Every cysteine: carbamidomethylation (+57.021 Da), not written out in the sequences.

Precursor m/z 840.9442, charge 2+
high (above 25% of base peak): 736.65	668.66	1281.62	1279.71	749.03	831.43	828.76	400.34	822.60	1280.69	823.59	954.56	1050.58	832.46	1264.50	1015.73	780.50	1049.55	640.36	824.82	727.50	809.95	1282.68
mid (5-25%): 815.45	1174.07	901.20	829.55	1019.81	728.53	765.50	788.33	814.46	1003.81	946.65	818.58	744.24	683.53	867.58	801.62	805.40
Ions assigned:
- y4, 400.34
- y8, 780.50
- y9 +S, 867.58
- y10 +S, 954.56
- y13 +PEV, 1279.71
- y13++, 640.36
- y16++ +SNE, 805.40
- b7, 727.50
- b8 +S, 814.46
- b13, 1281.62
- y13 isotope, 1280.69
- b13 isotope, 1282.68
Ranked matches:
1. ASNEPEVSSGPLLPGVK [high]
Modified residues: none
Calculated mass: 1679.8730 Da
Explained intensity: 32%
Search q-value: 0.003
Protein match: Peptidase M50 domain-containing protein (KP509_26G054600, A0A8T2RL19)
Protein positions: 114-130
Precursor neutral mass: 1679.874 Da

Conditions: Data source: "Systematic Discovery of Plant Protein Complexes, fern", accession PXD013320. This one is from Ceratopteris richardii. Sample conditions: run type: fraction series; material: frond extract; extract: native extract, size exclusion chromatography. Peptides were produced with trypsin as the protease. Mass spectrometer used: Orbitrap Fusion. Expect fragment mass errors of up to 0.5 m/z.